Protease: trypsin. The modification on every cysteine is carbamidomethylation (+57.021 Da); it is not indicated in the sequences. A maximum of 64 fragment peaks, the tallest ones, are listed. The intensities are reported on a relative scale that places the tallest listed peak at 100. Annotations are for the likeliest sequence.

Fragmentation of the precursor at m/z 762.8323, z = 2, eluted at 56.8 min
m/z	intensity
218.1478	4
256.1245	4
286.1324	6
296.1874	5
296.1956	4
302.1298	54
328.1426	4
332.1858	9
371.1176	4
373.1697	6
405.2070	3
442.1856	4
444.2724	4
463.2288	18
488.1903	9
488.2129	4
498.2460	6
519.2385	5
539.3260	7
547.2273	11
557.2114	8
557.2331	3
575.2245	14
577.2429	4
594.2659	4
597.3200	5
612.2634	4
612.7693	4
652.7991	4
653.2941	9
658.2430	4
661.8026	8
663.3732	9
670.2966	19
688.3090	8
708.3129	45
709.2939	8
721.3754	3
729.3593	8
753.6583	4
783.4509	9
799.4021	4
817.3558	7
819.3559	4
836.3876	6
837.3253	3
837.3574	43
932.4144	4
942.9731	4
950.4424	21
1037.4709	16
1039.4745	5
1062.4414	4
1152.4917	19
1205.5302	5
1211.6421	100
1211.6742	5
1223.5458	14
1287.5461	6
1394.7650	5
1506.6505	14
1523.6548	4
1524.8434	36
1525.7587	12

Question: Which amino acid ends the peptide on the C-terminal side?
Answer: Residue: lysine (K).

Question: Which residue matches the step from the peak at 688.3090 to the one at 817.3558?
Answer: The two peaks differ by 129.0468; this matches glutamate (E), residue mass 129.0426.

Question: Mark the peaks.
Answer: 218.1478 y2, 332.1858 y3, 463.2288 y4, 594.2659 y5, 708.3129 y6, 837.3574 y7, 950.4424 y8, 1037.4709 y9, 519.2385 y9^2, 1152.4917 y10, 1223.5458 y11, 612.2634 y11^2, 661.8026 y12^2, 302.1298 b3, 373.1697 b4, 488.1903 b5, 575.2245 b6, 688.3090 b7, 817.3558 b8, 1062.4414 b10, 577.2429 y5-17, 819.3559 y7-18, 932.4144 y8-18, 1205.5302 y11-18, 652.7991 y12-18^2, 653.2941 y12-17^2, 557.2114 b6-18, 670.2966 b7-18, 488.2129 int. LENM, 612.7693 y11^2+i

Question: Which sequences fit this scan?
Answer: SDVADSLENMMNAK
Probability: 99%
Alternatives: none

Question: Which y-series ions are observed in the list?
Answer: y2, y3, y4, y5, y6, y7, y8, y9, y10, y11 and y12.

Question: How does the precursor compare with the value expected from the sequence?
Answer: With a calculated m/z of 762.8371, the error comes to -6.3 ppm.

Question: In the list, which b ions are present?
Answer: b3, b4, b5, b6, b7, b8 and b10.

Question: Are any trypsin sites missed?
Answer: Count: 0.